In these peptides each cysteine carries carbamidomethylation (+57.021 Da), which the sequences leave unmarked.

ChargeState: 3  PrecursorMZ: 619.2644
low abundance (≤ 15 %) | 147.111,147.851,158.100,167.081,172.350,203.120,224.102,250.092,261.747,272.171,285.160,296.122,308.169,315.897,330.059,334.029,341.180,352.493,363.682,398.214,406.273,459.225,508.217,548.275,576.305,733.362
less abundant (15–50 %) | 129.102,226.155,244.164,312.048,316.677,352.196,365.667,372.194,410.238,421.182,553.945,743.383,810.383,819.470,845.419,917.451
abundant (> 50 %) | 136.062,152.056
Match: GS[Phospho]PKPS[Phospho]PQPSPKPS[Phospho]PK
Conf.: favoured
Peak labels: 917.451 = y8, 244.164 = y2, 819.470 = y8-H3PO4, 226.155 = y2-H2O, 352.196 = b4-H3PO4, 421.182 = b8-H3PO4++, 410.238 = y4-H3PO4, 129.102 = y1-H2O, 459.225 = y8++, 733.362 = y6, 508.217 = y4, 224.102 = b3-H3PO4, 147.111 = y1

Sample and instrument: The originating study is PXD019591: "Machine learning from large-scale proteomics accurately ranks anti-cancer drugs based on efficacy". Sample source (organism): Homo sapiens. Urea lysis, trypsin digestion, Oasis HLB desalting, TiO2 phosphopeptide enrichment; LC-MS/MS on Dionex UltiMate 3000 with Q Exactive Plus, 60 min gradient, data-dependent HCD acquisition. Proteins were digested with trypsin. Run on Q Exactive Plus.